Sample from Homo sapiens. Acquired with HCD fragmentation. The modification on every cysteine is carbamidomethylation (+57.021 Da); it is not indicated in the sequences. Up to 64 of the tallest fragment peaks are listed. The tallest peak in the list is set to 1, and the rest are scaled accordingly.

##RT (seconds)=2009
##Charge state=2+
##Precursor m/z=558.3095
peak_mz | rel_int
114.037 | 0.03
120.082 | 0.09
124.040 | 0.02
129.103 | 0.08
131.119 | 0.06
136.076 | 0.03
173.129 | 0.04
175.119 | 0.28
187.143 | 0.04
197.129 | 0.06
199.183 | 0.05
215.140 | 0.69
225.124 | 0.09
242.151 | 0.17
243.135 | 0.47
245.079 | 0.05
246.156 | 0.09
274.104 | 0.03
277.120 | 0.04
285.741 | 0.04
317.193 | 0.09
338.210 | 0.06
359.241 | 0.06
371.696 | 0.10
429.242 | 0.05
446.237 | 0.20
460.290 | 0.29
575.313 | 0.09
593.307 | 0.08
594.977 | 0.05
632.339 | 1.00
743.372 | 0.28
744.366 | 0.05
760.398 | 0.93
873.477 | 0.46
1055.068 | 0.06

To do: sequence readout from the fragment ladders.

Given a precursor m/z of 558.3095 and a charge of 2+, the neutral mass equals 1114.604 Da.

y ladder from the C-terminus, baseline water + proton = 19.018:
y1 175.119: +156.101 = R
y2 246.156: +71.037 = A
y3 359.241: +113.085 = L/I
y4 460.290: +101.049 = T
y5 575.313: +115.023 = D
y6 632.339: +57.026 = G
y7 760.398: +128.059 = Q
y8 873.477: +113.079 = L/I
Interval from the last y ion to the full peptide (MH+): 242.13 = a gap that could be E + L/I, or K + N

What the steps support is [gap 242.13]LQGDTLAR; they leave the rest open. Any L could be I.

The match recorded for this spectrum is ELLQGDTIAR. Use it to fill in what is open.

242.13 = EL (calculated 242.127)
Calculated mass 1114.598 Da; observed 1114.604 Da.

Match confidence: confident, 99%
Peak assignments:
- 175.119: y1
- 246.156: y2
- 359.241: y3
- 460.290: y4
- 575.313: y5
- 632.339: y6
- 760.398: y7
- 873.477: y8
- 243.135: b2
- 743.372: y7-NH3
- 371.696: y7-H2O 2+
- 225.124: b2-H2O
- 338.210: b3-H2O
- 215.140: a2
- 242.151: int(LQ)
- 274.104: int(GDT)